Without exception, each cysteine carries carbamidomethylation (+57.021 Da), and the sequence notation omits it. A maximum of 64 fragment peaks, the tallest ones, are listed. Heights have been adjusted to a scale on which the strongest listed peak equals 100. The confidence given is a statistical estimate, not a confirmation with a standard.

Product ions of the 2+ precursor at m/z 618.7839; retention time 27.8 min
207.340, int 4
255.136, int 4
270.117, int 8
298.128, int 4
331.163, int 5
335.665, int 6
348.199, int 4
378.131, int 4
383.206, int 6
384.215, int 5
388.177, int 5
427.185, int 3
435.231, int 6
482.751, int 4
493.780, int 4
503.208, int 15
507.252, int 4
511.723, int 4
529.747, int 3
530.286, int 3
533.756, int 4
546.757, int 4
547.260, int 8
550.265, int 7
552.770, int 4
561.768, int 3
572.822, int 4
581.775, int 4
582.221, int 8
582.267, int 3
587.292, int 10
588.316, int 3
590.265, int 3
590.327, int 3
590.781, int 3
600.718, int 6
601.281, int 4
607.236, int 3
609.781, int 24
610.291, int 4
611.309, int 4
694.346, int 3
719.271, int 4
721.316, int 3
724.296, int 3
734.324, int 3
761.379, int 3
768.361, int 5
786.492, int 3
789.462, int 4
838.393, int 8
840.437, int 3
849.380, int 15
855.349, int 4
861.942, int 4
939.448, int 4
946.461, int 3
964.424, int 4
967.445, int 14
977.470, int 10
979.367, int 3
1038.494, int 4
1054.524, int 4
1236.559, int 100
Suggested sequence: GSKDDFGFIHN
Reliability: near certain, 99%
Other contenders: -
Modified residues: none
Elemental formula: C55H77N15O18
Calculated mass: 1235.5571 Da
Precursor error: -3.1 ppm
Protein: TonB-dependent outer membrane receptor ChvT (chvT, A0A0H3CCA6)
Cleavage: one end was not made by the enzyme
Order not shown by the fragments: G7-F8, H10-N11
Peaks accounted for: 1236.56 is precursor, 609.78 is precursor-H2O++, 849.38 is y7, 503.21 is b5, 967.45 is b9, 587.29 is y5, 270.12 is y2, 383.21 is y3, 388.18 is b4, 546.76 is y9++, 939.45 is a9, 964.42 is y8, 590.27 is y10++

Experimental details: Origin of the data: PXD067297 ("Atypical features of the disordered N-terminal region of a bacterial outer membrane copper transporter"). Sample from Caulobacter vibrioides NA1000. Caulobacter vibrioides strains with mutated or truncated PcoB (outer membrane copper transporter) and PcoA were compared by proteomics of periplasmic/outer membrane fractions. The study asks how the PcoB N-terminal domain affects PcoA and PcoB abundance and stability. Sample conditions: strain: NA1000; medium: PYE. The sample was digested using trypsin. Analysis was carried out on timsTOF Pro.